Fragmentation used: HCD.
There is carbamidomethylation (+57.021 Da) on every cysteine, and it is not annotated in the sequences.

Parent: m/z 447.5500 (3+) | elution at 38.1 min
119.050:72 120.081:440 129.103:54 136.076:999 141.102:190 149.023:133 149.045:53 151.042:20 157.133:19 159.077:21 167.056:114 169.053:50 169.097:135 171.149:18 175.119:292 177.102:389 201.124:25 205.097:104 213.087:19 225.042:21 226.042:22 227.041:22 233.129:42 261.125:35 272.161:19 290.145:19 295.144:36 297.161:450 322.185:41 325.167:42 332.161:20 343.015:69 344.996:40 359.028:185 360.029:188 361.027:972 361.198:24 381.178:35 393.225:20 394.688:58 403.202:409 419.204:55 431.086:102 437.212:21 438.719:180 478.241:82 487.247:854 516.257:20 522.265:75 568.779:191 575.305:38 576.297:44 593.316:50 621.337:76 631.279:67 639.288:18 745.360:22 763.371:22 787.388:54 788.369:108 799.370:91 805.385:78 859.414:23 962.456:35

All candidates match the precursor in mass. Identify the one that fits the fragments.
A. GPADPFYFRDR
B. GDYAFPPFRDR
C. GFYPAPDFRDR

Answer: C
Matched b and y ions stand at 4 for A, 4 for B and 9 for C.

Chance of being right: 99%
Interpreted peaks:
| m/z | ion |
|---|---|
| 175.12 | y1 |
| 290.15 | y2 |
| 593.32 | y4 |
| 297.16 | y4^2+ |
| 403.20 | y6^2+ |
| 438.72 | y7^2+ |
| 487.25 | y8^2+ |
| 325.17 | y8^3+ |
| 568.78 | y9^2+ |
| 205.10 | b2 |
| 575.31 | y4-H2O |
| 787.39 | y6-H2O |
| 788.37 | y6-NH3 |
| 394.69 | y6-NH3^2+ |
| 859.41 | y7-NH3 |
| 478.24 | y8-H2O^2+ |
| 177.10 | a2 |
| 141.10 | internal-PA-CO |
| 169.10 | internal-PA |
| 213.09 | internal-PD |
| 233.13 | internal-YP-CO |
| 261.13 | internal-YP |
| 332.16 | internal-YPA |
| 381.18 | internal-PAPD |
| 419.20 | internal-DFR |
| 516.26 | internal-PDFR |
| 120.08 | Imm-F |
| 136.08 | Imm-Y |